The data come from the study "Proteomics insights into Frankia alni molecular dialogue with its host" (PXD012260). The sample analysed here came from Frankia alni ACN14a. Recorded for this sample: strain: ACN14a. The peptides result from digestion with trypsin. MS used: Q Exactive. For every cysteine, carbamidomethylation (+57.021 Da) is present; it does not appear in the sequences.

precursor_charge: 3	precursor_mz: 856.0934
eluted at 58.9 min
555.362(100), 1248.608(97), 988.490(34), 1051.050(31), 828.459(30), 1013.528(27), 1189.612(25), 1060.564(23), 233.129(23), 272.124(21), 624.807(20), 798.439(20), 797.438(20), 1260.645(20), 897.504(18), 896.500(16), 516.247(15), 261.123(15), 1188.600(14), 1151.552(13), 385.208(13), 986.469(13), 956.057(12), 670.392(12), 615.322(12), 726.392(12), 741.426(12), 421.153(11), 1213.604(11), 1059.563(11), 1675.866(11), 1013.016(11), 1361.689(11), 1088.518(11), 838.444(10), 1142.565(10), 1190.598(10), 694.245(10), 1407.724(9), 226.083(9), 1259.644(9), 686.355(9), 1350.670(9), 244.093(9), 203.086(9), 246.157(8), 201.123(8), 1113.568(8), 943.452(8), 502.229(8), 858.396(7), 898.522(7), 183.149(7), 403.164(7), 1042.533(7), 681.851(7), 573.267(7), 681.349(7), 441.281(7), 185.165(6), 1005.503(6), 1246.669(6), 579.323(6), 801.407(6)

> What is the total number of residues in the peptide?
Peptide length = 24 residues.

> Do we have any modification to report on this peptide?
None.

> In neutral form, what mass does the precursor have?
It comes to 2565.258 Da, via (m/z − 1.00728) × 3.

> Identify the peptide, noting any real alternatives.
AAELMVADGFTVLPYCSADPVLAR 0.99

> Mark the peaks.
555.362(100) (y5), 1248.608(97) (y11), 988.490(34) (y9), 1051.050(31) (none), 828.459(30) (y8), 1013.528(27) (none), 1189.612(25) (none), 1060.564(23) (none), 233.129(23) (PY-CO internal), 272.124(21) (b3), 624.807(20) (y11 2+), 798.439(20) (none), 797.438(20) (none), 1260.645(20) (none), 897.504(18) (none), 896.500(16) (none), 516.247(15) (b5), 261.123(15) (PY internal), 1188.600(14) (none), 1151.552(13) (y10), 385.208(13) (b4), 986.469(13) (none), 956.057(12) (none), 670.392(12) (y6), 615.322(12) (b6), 726.392(12) (none), 741.426(12) (y7), 421.153(11) (PYC internal), 1213.604(11) (none), 1059.563(11) (none), 1675.866(11) (none), 1013.016(11) (none), 1361.689(11) (y12), 1088.518(11) (b11-H2O), 838.444(10) (none), 1142.565(10) (none), 1190.598(10) (none), 694.245(10) (none), 1407.724(9) (none), 226.083(9) (none), 1259.644(9) (none), 686.355(9) (b7), 1350.670(9) (none), 244.093(9) (ADG internal), 203.086(9) (none), 246.157(8) (y2), 201.123(8) (TV internal), 1113.568(8) (none), 943.452(8) (none), 502.229(8) (none), 858.396(7) (b9), 898.522(7) (none), 183.149(7) (none), 403.164(7) (none), 1042.533(7) (none), 681.851(7) (y12 2+ isotope), 573.267(7) (none), 681.349(7) (y12 2+), 441.281(7) (y4-NH3), 185.165(6) (none), 1005.503(6) (none), 1246.669(6) (none), 579.323(6) (none), 801.407(6) (none)